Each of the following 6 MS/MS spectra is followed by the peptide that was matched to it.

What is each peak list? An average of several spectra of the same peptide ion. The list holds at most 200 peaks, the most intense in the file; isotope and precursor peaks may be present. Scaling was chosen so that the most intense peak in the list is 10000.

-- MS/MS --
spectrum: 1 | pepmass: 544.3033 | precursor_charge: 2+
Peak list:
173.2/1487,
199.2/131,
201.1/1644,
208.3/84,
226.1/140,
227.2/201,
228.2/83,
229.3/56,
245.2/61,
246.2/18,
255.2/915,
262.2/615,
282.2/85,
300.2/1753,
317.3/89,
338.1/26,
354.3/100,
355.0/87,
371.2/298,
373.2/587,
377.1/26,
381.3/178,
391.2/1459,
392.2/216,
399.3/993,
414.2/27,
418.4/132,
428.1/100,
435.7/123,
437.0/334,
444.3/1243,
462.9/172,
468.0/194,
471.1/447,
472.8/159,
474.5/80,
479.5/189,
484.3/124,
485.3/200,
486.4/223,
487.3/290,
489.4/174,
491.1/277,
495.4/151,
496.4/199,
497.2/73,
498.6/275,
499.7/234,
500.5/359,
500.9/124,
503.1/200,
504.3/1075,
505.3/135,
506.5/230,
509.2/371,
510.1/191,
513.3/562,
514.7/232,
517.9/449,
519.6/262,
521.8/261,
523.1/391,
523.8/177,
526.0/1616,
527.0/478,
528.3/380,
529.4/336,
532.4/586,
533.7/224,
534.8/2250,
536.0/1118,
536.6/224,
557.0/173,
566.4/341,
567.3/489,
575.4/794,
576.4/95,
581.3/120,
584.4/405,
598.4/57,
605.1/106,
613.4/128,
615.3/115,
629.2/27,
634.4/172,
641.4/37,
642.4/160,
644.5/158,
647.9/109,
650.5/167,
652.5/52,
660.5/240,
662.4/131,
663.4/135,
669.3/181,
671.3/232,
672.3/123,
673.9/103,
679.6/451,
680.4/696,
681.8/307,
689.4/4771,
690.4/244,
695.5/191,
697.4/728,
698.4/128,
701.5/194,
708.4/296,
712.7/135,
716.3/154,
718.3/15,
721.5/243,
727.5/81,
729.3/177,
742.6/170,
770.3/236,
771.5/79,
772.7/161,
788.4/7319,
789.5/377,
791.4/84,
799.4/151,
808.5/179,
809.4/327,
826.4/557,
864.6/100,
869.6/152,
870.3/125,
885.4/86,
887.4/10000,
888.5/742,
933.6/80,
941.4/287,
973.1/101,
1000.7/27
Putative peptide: SLVVNALEDK
Assignment confidence: 99%
Molecular formula: C47H82N12O17 | Source protein: Actin cytoskeleton-regulatory complex protein pan1 (pan1, Q10172) | Protein's organism: Schizosaccharomyces pombe
Peak annotations: y2 = 262.2, y3 = 391.2, y4 = 504.3, y5 = 575.4, y6 = 689.4, y7 = 788.4, y8 = 887.4, y8²⁺ = 444.3, b2 = 201.1, b3 = 300.2, b4 = 399.3, b5 = 513.3, b6 = 584.4, b7 = 697.4, b8 = 826.4, y3-H2O = 373.2, y4-NH3 = 487.3, y6-H2O = 671.3, b6-H2O = 566.4, b6-NH3 = 567.3, b7-NH3 = 680.4, b8-NH3 = 809.4, a2 = 173.2, a4 = 371.2, a5 = 485.3, y3 iso1 = 392.2, y4 iso1 = 505.3, y5 iso1 = 576.4, y6 iso1 = 690.4, b7 iso1 = 698.4, y7 iso1 = 789.5, y8 iso1 = 888.5

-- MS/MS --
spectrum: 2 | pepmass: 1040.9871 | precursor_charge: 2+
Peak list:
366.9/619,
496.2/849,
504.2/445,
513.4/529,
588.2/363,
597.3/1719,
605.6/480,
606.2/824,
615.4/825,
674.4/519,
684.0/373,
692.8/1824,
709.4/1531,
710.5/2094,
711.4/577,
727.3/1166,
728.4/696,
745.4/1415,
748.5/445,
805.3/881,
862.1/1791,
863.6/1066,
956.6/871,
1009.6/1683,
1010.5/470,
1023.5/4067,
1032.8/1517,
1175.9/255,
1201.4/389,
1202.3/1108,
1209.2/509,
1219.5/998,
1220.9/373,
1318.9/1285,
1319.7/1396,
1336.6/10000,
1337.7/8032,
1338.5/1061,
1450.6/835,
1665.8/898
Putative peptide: QTGEDTLPTEFGSINQSEK
Assignment confidence: 90%
Molecular formula: C87H137N23O36 | Source protein: Midasin (mdn1, O94248) | Protein's organism: Schizosaccharomyces pombe
Peak annotations: y7 = 805.3, y8 = 862.1, y9 = 1009.6, y12 = 1336.6, y15 = 1665.8, b7 = 745.4, b11 = 1219.5, y5-NH3 = 588.2, y9-H2O²⁺ = 496.2, y12-NH3 = 1319.7, b5-H2O = 513.4, b6-NH3 = 615.4, b7-H2O = 727.3, b11-H2O = 1201.4, b11-NH3 = 1202.3, precursor-NH3²⁺ = 1032.8, y9 iso1 = 1010.5, y12 iso1 = 1337.7

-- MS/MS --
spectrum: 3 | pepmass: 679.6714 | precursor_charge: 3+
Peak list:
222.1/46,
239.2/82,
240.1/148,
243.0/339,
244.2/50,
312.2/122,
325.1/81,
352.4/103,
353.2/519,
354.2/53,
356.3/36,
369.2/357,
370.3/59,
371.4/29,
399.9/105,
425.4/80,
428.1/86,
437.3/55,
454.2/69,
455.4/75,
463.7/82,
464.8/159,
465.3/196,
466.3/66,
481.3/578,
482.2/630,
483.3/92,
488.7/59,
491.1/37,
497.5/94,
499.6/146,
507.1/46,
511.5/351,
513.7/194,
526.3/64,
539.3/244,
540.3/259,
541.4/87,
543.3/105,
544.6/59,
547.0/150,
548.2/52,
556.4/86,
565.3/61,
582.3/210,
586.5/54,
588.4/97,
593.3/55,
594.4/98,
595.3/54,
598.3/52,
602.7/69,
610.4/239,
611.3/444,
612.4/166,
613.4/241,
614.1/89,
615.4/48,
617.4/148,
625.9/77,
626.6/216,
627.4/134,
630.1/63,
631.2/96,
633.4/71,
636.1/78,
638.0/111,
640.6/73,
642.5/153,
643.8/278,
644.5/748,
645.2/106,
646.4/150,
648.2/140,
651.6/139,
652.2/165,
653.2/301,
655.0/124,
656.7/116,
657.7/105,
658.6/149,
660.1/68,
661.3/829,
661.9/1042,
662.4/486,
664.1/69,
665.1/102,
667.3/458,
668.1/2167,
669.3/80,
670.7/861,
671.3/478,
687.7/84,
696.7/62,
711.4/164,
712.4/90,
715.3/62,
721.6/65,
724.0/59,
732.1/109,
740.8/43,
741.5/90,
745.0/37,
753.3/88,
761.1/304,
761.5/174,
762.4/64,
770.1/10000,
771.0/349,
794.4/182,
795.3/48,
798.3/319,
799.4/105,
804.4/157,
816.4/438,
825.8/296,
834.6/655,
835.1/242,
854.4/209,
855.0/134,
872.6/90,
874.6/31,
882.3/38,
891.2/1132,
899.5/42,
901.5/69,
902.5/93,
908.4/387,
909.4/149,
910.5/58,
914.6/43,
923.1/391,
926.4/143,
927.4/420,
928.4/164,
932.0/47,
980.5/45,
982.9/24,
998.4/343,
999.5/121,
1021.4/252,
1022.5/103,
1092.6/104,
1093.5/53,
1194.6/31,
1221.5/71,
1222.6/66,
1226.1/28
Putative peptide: QQLEPTDNIAESTANLHR
Assignment confidence: 99%
Molecular formula: C84H137N27O32 | Source protein: GTPase activating protein Gyp51 (gyp51, Q10496) | Protein's organism: Schizosaccharomyces pombe
Peak annotations: y4 = 539.3, y5 = 610.4, y7 = 798.3, y8 = 927.4, y9 = 998.4, y11²⁺ = 613.4, y12²⁺ = 670.7, y14²⁺ = 770.1, y15²⁺ = 834.6, y16²⁺ = 891.2, y12-H2O²⁺ = 661.9, b3-NH3 = 353.2, b4-NH3 = 482.2, b8-H2O = 908.4, b9-H2O = 1021.4, b11-H2O²⁺ = 611.3, b16-H2O²⁺ = 854.4, b3-NH3 iso1 = 354.2, b4-NH3 iso1 = 483.3, y7 iso1 = 799.4, b8-H2O iso1 = 909.4, y8 iso1 = 928.4, y9 iso1 = 999.5, b9-H2O iso1 = 1022.5

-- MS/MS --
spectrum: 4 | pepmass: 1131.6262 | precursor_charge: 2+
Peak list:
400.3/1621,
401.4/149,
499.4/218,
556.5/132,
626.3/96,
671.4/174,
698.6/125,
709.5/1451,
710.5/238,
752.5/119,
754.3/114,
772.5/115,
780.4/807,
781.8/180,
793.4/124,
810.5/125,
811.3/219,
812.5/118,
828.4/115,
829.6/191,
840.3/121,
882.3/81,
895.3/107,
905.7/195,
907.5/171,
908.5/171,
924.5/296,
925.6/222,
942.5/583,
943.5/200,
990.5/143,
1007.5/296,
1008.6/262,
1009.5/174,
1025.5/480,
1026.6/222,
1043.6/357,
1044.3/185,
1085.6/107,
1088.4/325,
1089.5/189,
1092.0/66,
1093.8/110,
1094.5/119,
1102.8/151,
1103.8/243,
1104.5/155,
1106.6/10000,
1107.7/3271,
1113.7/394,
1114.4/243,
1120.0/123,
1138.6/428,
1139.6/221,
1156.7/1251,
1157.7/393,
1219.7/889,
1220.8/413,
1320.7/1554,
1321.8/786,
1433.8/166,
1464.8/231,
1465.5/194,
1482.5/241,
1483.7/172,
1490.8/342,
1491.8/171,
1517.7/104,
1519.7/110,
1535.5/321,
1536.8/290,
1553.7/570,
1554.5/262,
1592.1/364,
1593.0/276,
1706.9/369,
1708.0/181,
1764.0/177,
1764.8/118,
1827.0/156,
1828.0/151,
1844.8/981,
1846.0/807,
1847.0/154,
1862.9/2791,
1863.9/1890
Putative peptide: ISQNIDTGITIPTQAPLVPQR
Assignment confidence: 99%
Molecular formula: C99H168N28O32 | Source protein: DNA-directed RNA polymerase I subunit rpa34 (rpa34, Q9USZ4) | Protein's organism: Schizosaccharomyces pombe
Peak annotations: y3 = 400.3, y4 = 499.4, y6 = 709.5, y7 = 780.4, y10 = 1106.6, y11 = 1219.7, y12 = 1320.7, y14 = 1490.8, y16 = 1706.9, b9 = 942.5, b10 = 1043.6, b11 = 1156.7, b15 = 1553.7, b18 = 1862.9, b8-H2O = 811.3, b9-H2O = 924.5, b10-H2O = 1025.5, b11-H2O = 1138.6, b14-H2O = 1464.8, b15-NH3 = 1536.8, b18-H2O = 1844.8, y3 iso1 = 401.4, y6 iso1 = 710.5, b9 iso1 = 943.5, y10 iso1 = 1107.7, b11 iso1 = 1157.7, y11 iso1 = 1220.8, y12 iso1 = 1321.8, y14 iso1 = 1491.8, b15 iso1 = 1554.5, y16 iso1 = 1708.0, b18 iso1 = 1863.9

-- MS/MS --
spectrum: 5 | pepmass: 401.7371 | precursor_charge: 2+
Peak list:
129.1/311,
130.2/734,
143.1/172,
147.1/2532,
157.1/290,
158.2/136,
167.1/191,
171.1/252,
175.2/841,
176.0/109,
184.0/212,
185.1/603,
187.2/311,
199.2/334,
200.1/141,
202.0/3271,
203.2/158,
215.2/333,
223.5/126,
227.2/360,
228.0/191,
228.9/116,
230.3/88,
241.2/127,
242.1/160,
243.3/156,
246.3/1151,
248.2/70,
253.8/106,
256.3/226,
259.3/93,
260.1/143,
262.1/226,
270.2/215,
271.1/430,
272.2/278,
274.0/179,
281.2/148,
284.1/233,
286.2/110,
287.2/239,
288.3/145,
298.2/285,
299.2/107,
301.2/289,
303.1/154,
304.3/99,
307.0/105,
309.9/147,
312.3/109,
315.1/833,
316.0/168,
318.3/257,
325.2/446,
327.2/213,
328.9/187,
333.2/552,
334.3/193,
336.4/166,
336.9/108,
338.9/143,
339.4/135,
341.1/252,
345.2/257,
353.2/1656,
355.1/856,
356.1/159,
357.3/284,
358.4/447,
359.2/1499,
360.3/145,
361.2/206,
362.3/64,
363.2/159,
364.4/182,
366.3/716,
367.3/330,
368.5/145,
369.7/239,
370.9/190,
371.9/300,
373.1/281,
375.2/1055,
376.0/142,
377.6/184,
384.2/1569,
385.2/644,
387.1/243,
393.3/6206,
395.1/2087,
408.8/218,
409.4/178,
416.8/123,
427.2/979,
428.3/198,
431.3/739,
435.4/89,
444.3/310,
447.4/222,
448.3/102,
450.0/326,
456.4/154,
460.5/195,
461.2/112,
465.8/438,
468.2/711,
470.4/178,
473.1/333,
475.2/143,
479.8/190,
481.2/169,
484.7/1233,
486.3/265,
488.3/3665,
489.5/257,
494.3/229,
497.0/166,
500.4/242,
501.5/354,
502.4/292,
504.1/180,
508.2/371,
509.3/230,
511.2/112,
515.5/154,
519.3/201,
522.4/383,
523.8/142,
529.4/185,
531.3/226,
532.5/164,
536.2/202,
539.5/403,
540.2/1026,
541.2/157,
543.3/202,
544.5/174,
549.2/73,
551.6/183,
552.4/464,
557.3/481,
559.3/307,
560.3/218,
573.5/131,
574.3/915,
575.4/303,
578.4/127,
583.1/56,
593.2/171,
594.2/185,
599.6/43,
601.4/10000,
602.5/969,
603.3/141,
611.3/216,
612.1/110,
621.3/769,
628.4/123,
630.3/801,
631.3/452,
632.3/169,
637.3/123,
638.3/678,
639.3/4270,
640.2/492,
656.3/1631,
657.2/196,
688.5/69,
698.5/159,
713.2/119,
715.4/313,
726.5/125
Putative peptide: SNLELVK
Assignment confidence: 99%
Molecular formula: C35H63N9O12 | Source protein: Putative glutamate--cysteine ligase regulatory subunit (SPCC737.06c, O94246) | Protein's organism: Schizosaccharomyces pombe
Peak annotations: y1 = 147.1, y2 = 246.3, y3 = 359.2, y4 = 488.3, y5 = 601.4, y6 = 715.4, b2 = 202.0, b3 = 315.1, b5 = 557.3, b6 = 656.3, y1-H2O = 129.1, b2-H2O = 184.0, b2-NH3 = 185.1, b3-NH3 = 298.2, b4-NH3 = 427.2, b5-NH3 = 540.2, b6-H2O = 638.3, b6-NH3 = 639.3, a3 = 287.2, y3 iso1 = 360.3, b4-NH3 iso1 = 428.3, b5-NH3 iso1 = 541.2, y5 iso1 = 602.5, b6-NH3 iso1 = 640.2, b6 iso1 = 657.2

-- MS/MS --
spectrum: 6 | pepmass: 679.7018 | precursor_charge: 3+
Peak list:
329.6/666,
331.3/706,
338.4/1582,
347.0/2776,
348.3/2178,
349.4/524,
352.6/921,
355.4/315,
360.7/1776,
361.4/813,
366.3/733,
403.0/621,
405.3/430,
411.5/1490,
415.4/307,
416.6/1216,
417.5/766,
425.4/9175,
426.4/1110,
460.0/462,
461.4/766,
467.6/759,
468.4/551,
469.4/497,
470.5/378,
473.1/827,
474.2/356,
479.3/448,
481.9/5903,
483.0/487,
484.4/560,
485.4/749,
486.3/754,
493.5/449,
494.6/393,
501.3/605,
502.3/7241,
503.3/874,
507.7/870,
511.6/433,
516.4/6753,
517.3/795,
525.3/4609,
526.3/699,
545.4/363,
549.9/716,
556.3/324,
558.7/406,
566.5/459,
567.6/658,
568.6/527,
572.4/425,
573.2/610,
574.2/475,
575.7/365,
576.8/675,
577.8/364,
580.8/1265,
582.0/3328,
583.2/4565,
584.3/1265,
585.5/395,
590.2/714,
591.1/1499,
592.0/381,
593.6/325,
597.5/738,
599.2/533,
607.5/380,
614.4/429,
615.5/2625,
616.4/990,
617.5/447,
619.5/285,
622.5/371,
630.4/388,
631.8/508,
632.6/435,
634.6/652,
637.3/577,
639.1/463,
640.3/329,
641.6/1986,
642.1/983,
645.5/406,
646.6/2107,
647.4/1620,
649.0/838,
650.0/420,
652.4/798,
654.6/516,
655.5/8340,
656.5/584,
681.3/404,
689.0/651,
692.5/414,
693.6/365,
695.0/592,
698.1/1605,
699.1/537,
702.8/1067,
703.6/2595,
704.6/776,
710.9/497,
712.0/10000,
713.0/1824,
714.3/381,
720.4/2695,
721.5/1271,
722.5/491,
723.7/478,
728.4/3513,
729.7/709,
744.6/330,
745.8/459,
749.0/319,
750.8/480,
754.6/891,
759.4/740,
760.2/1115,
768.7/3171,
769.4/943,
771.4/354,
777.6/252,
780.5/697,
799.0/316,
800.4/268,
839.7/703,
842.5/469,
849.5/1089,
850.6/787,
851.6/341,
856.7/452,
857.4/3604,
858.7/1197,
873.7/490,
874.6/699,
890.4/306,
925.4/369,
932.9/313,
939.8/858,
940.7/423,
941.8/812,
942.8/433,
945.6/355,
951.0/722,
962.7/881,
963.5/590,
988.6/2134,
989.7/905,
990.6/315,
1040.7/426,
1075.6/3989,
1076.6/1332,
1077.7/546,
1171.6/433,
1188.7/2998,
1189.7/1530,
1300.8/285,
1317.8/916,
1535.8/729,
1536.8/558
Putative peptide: RVVNNHELSMEIIP(+15.99)NKK
Assignment confidence: 99%
Molecular formula: C87H149N27O27S | Source protein: Probable UTP--glucose-1-phosphate uridylyltransferase (fyu1, P78811) | Protein's organism: Schizosaccharomyces pombe
Peak annotations: y4 = 502.3, y5 = 615.5, y6 = 728.4, y7 = 857.4, y8 = 988.6, y9 = 1075.6, y10 = 1188.7, y11 = 1317.8, b5 = 583.2, b6 = 720.4, b6²⁺ = 360.7, b7 = 849.5, b7²⁺ = 425.4, b8²⁺ = 481.9, b9²⁺ = 525.3, b10²⁺ = 591.1, b11²⁺ = 655.5, b12²⁺ = 712.0, b13 = 1535.8, b13²⁺ = 768.7, b9-H2O²⁺ = 516.4, b10-H2O²⁺ = 582.0, y4 iso1 = 503.3, b5 iso1 = 584.3, y5 iso1 = 616.4, b6 iso1 = 721.5, y8 iso1 = 989.7, y9 iso1 = 1076.6, y10 iso1 = 1189.7, b13 iso1 = 1536.8

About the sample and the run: The sample under study is from Schizosaccharomyces pombe. These are CID spectra. The fragment scans are low resolution (about ±0.5 m/z).